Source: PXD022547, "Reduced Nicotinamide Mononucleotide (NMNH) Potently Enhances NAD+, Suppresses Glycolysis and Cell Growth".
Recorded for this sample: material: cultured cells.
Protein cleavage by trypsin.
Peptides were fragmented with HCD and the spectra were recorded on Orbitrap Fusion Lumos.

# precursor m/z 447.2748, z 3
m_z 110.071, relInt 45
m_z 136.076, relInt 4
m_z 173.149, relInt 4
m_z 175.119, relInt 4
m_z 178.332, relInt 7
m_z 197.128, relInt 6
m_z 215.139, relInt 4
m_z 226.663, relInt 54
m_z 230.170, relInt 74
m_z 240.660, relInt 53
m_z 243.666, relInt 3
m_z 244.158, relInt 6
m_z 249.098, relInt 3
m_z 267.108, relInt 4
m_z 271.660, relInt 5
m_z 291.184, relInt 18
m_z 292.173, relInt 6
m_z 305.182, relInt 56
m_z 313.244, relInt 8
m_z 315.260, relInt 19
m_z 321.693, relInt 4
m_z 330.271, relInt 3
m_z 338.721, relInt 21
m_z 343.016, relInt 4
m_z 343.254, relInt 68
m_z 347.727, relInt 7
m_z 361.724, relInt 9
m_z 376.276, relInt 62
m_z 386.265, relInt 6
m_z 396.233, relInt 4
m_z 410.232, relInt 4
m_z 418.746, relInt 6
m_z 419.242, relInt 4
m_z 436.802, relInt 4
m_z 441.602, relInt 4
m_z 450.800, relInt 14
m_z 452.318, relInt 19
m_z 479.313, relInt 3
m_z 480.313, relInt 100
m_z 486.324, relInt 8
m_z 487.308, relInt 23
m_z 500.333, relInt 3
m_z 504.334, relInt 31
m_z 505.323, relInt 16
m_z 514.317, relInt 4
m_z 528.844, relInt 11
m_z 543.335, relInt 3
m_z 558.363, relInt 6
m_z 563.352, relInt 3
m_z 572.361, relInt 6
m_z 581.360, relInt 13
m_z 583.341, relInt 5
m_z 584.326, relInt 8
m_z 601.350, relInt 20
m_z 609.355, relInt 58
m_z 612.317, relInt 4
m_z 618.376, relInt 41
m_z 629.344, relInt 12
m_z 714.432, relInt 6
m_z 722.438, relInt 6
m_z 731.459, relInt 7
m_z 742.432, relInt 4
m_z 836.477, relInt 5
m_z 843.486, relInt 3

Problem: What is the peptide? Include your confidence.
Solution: (tmt)-LHELNQK(tmt) - very high, 99%

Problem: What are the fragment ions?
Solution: Imm-H = 110.071, tag ion = 230.170, b2(2+) = 240.660, y2-17(2+) = 244.158, HE-18 internal = 249.098, HE internal = 267.108, b3(2+) = 305.182, a1 = 315.260, b1 = 343.254, b4(2+) = 361.724, y1 = 376.276, b5-17(2+) = 410.232, b5(2+) = 418.746, precursor-17(3+) = 441.602, a2 = 452.318, b2 = 480.313, y2-18 = 486.324, y2-17 = 487.308, y2 = 504.334, a3 = 581.360, y3-17 = 601.350, b3 = 609.355, y3 = 618.376, y4-17 = 714.432, b4 = 722.438, y4 = 731.459, b5 = 836.477

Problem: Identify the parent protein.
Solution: Spectrin alpha chain, non-erythrocytic 1 (SPTAN1, Q13813), residues 865 to 871.

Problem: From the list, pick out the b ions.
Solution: b1, b2, b3, b4 and b5.

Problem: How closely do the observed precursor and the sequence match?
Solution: The calculated m/z comes out at 447.2748, for an error of 0.0 ppm.